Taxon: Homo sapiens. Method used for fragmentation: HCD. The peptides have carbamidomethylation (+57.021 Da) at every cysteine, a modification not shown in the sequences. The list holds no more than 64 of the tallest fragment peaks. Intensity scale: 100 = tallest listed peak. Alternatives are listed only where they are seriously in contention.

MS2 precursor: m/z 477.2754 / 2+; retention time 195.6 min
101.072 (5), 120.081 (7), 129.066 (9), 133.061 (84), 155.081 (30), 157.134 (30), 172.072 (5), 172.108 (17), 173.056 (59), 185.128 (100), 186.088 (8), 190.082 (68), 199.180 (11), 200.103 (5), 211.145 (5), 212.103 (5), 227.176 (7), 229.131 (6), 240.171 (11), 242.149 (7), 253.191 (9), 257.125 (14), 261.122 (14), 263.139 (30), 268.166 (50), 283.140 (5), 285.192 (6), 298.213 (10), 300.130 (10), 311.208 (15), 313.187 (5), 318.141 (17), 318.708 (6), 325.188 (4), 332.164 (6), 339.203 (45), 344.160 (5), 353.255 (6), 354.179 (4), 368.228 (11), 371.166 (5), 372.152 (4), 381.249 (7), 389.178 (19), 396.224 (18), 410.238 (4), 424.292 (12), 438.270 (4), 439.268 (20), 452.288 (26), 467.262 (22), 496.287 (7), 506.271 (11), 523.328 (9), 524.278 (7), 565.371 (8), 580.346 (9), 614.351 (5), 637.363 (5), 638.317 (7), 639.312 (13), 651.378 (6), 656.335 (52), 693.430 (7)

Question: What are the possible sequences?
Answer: IAIPGLAGAGN (high, 99%)

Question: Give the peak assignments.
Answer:
185.13  b2
133.06  y1
190.08  y2
173.06  y2-NH3
656.34  y8
268.17  internal IPG
339.20  internal AIPG
155.08  internal PG
157.13  a2
452.29  b5
467.26  internal PGLAGA
389.18  y5
396.22  internal PGLAG
318.14  y4
261.12  y3
257.13  internal AGAG
639.31  y8-NH3
424.29  a5
300.13  y4-H2O
298.21  b3
129.07  internal AG
565.37  b6
186.09  internal GAG
381.25  internal IPGL
693.43  b8
242.15  internal GLA
313.19  internal LAGA
200.10  internal AGA
211.15  internal IP
101.07  internal AG-CO
172.07  y2-H2O
372.15  y5-NH3

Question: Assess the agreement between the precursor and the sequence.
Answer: Referenced to the computed m/z of 477.2744, the error is +2.2 ppm.

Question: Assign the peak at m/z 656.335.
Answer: m/z 656.335 represents y8, namely the last 8 residues (PGLAGAGN), charge 1+.

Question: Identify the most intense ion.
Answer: Ion: b2. m/z: 185.128. Corresponds to the first 2 residues (IA), charge 1+.

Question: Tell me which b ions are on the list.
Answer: b2, b3, b5, b6 and b8.